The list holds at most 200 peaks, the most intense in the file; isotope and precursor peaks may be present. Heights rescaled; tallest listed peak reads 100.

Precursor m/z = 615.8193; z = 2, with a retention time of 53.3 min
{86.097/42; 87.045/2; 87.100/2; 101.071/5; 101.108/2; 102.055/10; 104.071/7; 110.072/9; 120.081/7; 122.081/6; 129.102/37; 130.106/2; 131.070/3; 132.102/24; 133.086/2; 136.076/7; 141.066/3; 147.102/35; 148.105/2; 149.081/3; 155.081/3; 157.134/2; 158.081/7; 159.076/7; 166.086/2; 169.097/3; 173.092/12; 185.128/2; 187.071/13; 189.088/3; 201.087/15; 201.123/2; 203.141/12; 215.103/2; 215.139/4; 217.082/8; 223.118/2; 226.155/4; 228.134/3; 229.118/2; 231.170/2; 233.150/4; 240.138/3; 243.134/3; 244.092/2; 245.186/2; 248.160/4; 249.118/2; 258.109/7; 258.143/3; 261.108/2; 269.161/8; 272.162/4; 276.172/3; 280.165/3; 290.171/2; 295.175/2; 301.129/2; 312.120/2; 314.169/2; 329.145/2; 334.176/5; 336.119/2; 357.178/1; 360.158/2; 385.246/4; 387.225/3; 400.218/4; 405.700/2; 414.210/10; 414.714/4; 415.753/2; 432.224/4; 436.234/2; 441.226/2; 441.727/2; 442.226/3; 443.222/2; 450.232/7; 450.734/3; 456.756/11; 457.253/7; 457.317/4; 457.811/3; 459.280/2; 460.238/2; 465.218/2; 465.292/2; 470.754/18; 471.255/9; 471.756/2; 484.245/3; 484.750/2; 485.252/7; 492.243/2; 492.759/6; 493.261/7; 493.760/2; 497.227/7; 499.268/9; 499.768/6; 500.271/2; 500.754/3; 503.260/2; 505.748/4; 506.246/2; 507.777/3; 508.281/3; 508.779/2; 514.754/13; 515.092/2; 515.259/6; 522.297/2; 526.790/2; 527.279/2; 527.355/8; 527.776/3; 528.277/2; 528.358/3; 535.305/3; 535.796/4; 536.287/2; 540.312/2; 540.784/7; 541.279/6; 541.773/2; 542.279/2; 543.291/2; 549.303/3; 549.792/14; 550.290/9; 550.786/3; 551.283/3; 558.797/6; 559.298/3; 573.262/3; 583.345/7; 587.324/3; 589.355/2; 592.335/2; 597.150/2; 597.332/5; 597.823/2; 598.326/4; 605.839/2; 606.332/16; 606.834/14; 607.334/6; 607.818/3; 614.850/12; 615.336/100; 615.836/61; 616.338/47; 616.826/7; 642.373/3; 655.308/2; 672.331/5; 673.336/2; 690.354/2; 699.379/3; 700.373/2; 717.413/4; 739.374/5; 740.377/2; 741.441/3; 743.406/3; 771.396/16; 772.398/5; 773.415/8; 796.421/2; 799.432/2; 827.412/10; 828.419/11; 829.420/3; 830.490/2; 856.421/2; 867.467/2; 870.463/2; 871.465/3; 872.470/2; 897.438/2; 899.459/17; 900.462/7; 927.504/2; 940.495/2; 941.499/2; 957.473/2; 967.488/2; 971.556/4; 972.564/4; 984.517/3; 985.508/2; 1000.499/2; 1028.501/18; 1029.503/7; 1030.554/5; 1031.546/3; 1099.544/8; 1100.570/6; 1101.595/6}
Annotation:
m/z 132.102: y1 +L
m/z 203.141: y2 +A
m/z 460.238: y4 +QE
m/z 1030.554: y9
m/z 201.087: b2 +AE
m/z 573.262: b5 +SER
m/z 672.331: b6 +V
m/z 771.396: b7 +V
m/z 899.459: b8 +Q
m/z 450.232: b8(2+)
m/z 1028.501: b9 +E
m/z 514.754: b9(2+)
m/z 1099.544: b10 +A
m/z 185.128: y2-18
m/z 314.169: y3-18
m/z 442.226: y4-18
m/z 655.308: b6-17
m/z 441.226: b8-18(2+)
m/z 505.748: b9-18(2+)
m/z 173.092: a2
m/z 743.406: a7
m/z 871.465: a8
m/z 1000.499: a9
m/z 329.145: internal QEA
m/z 357.178: internal VQE
m/z 86.097: L/I immonium
m/z 101.071: Q immonium
m/z 102.055: E immonium
m/z 87.100: L/I immonium isotope
m/z 450.734: b8(2+) isotope
m/z 506.246: b9-18(2+) isotope
m/z 515.259: b9(2+) isotope
m/z 673.336: b6 isotope
m/z 772.398: b7 isotope
m/z 872.470: a8 isotope
m/z 900.462: b8 isotope
m/z 1029.503: b9 isotope
Suggested sequence: AESERVVQEAL
Chance of being right: 0.99
Backbone bonds with an ion: 7 of 10 | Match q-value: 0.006 | Source protein: Mitochondrial potassium channel ATP-binding subunit (ABCB8, Q9NUT2) | Location: 644-654 | Organism: Homo sapiens | Neutral mass: 1229.624 Da | Residues whose order the peaks leave open: A1-E2, S3-R5

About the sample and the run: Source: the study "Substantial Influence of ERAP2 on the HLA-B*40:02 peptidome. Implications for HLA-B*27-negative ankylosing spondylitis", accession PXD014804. The sample was sourced from Homo sapiens. Recorded for this sample: strain: HMy2.C1R transfected with HLA-B*40:02; material: B lymphoblastoid cells; extract: HLA class I-bound peptides (W6/32 immunoaffinity, acid elution). The workflow contained no protease digestion step. These are HCD spectra acquired on Q Exactive.